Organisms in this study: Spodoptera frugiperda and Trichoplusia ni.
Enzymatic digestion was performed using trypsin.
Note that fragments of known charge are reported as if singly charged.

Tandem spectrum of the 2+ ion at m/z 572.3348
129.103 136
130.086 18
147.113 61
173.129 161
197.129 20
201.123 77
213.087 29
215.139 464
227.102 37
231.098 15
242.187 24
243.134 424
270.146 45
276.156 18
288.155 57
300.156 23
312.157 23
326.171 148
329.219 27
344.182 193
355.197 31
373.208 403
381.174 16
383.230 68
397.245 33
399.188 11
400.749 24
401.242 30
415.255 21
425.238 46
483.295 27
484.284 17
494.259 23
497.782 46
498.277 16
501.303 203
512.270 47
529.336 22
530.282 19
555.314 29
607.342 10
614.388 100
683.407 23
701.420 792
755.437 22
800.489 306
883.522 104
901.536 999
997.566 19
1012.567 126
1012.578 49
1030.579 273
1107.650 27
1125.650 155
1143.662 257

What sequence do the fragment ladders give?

The neutral mass is 1142.655 Da for the 2+ precursor at m/z 572.3348.

y-ion series, C-terminus onward, starting at 19.018 (water plus a proton):
y1 147.113: +128.095 = K
y2 276.156: +129.043 = E
y3 373.208: +97.052 = P
y4 501.303: +128.095 = K
y5 614.388: +113.085 = L/I
y6 701.420: +87.032 = S
y7 800.489: +99.069 = V
y8 901.536: +101.047 = T
y9 1030.579: +129.043 = E
From the final y ion to the full peptide (MH+): 113.08 = L/I

b series (read from the N-terminus; start 1.007, a proton):
b2 243.134: +242.127 = maybe E + L/I, or K + N; order not shown
b3 344.182: +101.048 = T
b5 530.282: +186.100 = maybe S + V; order not shown
b? 997.566: +467.284 = an unassigned stretch
Spacing between the final b ion and MH+ minus water: 128.09 = K

The peptide in the match is LETVSIKPEK, at 1142.655 Da by calculation. The steps do not tell L from I, so the letters chosen there are not shown by the ladders.

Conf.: very high, 99%
Labelled peaks: y1-H2O = 129.103, y1-NH3 = 130.086, y1 = 147.113, TV-CO internal = 173.129, TV internal = 201.123, ET-H2O internal = 213.087, a2 = 215.139, PE internal = 227.102, ET internal = 231.098, IK internal = 242.187, b2 = 243.134, TVS-H2O internal = 270.146, y2 = 276.156, TVS internal = 288.155, b3-H2O = 326.171, SIK internal = 329.219, b3 = 344.182, y3-H2O = 355.197, y3 = 373.208, y7 2+ = 400.749, TVSI internal = 401.242, b4-H2O = 425.238, y4-H2O = 483.295, y4 = 501.303, b5-H2O = 512.270, b5 = 530.282, y5 = 614.388, y6-H2O = 683.407, y6 = 701.420, y7 = 800.489, y8-H2O = 883.522, y8 = 901.536, b9 = 997.566, y9-H2O = 1012.567, y9 = 1030.579, precursor = 1143.662